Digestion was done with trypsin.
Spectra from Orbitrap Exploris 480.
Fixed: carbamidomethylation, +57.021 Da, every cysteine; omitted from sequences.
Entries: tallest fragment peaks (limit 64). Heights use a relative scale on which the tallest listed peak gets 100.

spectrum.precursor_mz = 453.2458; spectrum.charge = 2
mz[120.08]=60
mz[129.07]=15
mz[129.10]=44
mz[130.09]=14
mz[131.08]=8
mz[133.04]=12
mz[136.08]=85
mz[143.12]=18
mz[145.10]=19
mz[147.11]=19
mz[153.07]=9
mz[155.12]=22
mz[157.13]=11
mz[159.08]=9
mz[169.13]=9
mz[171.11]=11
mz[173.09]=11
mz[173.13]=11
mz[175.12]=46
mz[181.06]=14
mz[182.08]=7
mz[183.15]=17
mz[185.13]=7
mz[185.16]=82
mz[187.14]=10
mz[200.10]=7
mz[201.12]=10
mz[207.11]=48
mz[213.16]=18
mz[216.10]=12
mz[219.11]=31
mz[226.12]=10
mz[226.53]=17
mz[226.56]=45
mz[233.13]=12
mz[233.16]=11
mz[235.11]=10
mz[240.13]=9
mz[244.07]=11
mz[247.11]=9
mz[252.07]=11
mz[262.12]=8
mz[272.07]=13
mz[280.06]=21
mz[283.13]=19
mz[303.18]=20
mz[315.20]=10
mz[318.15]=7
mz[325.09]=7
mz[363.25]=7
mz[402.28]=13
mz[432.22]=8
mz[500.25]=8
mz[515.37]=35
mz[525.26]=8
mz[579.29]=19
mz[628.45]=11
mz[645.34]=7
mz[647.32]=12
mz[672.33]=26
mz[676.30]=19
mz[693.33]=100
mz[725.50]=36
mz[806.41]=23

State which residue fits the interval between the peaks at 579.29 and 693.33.
For a gap of 114.04, the match is asparagine (N), with residue mass 114.04.

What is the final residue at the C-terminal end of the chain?
Arginine (R)

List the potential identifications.
VINFEQR
P(correct): 99%

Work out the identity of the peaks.
y5+: 693.33
a2+: 185.16
imm F: 120.08
y1+: 175.12
y6+: 806.41
y2+: 303.18
y4+: 579.29
y5-NH3+: 676.30
b2+: 213.16
y3+: 432.22

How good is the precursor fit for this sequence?
Calc. m/z 453.2456, error +0.4 ppm.

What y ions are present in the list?
y1, y2, y3, y4, y5 and y6.

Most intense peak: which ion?
The peak at m/z 693.33 belongs to y5+, i.e. the last 5 residues (NFEQR), charge 1+.

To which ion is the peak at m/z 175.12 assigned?
Peak m/z 175.12 -> y1+: the last residue (R), charge 1+.